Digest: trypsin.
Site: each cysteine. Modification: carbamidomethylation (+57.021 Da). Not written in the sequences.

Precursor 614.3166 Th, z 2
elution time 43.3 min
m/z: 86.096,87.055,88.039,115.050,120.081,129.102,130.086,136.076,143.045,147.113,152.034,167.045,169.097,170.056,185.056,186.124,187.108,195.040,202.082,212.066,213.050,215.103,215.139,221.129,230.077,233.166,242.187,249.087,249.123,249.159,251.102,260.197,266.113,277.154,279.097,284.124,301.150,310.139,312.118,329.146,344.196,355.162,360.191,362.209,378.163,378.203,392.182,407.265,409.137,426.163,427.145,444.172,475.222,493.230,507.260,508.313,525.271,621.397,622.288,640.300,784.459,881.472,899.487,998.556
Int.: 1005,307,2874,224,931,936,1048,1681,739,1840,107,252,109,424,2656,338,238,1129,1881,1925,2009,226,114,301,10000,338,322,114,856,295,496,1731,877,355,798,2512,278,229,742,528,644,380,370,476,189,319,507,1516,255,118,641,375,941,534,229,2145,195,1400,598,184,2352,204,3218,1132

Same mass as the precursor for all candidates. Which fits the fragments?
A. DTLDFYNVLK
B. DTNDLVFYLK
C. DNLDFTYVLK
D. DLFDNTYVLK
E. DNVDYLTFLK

Answer: E (DNVDYLTFLK).

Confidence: very high, 99%
Assignments: 147.113 [y1+], 260.197 [y2+], 407.265 [y3+], 508.313 [y4+], 621.397 [y5+], 784.459 [y6+], 899.487 [y7+], 998.556 [y8+], 230.077 [b2+], 329.146 [b3+], 444.172 [b4+], 129.102 [y1-H2O+], 130.086 [y1-NH3+], 242.187 [y2-H2O+], 881.472 [y7-H2O+], 212.066 [b2-H2O+], 213.050 [b2-NH3+], 312.118 [b3-NH3+], 426.163 [b4-H2O+], 427.145 [b4-NH3+], 88.039 [a1+], 202.082 [a2+], 301.150 [a3+], 187.108 [int VD-CO], 215.103 [int VD], 215.139 [int LT], 221.129 [int TF-CO], 249.123 [int TF], 249.159 [int YL-CO], 251.102 [int DY-CO], 277.154 [int YL], 279.097 [int DY], 344.196 [int LTF-H2O], 360.191 [int YLT-H2O], 362.209 [int LTF], 378.163 [int VDY], 378.203 [int YLT], 392.182 [int DYL], 493.230 [int DYLT], 525.271 [int YLTF], 86.096 [immonium L/I], 87.055 [immonium N], 120.081 [immonium F], 136.076 [immonium Y]